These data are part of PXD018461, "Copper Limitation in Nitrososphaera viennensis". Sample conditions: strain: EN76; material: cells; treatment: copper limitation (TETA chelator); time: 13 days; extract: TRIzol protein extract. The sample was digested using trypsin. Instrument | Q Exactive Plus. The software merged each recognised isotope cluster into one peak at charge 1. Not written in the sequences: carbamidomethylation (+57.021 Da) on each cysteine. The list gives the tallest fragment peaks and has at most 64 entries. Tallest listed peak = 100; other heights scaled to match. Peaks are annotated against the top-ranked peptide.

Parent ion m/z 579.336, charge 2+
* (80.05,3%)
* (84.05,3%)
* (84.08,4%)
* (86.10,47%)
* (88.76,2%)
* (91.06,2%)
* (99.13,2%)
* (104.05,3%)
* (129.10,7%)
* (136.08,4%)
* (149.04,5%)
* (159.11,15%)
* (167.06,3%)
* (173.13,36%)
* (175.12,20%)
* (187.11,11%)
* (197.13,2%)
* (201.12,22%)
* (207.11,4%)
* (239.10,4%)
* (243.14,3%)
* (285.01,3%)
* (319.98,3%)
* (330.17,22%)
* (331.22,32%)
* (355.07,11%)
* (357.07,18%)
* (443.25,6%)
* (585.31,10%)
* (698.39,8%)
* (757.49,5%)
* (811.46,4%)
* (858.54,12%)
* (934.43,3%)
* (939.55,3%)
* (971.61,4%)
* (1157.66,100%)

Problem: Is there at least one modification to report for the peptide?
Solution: No, none.

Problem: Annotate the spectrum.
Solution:
84.05: immonium E-H2O
86.10: immonium L/I
173.13: a2
175.12: y1
201.12: b2
243.14: int. LE
330.17: b3
331.22: y2
443.25: b4
585.31: y5-NH3
698.39: y6-NH3
1157.66: precursor

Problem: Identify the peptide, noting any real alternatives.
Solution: SLELLGVDRR (secure, 99%)

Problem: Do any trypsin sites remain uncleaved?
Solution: Total missed: 1 (after R9).

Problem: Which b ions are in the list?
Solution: b2, b3 and b4.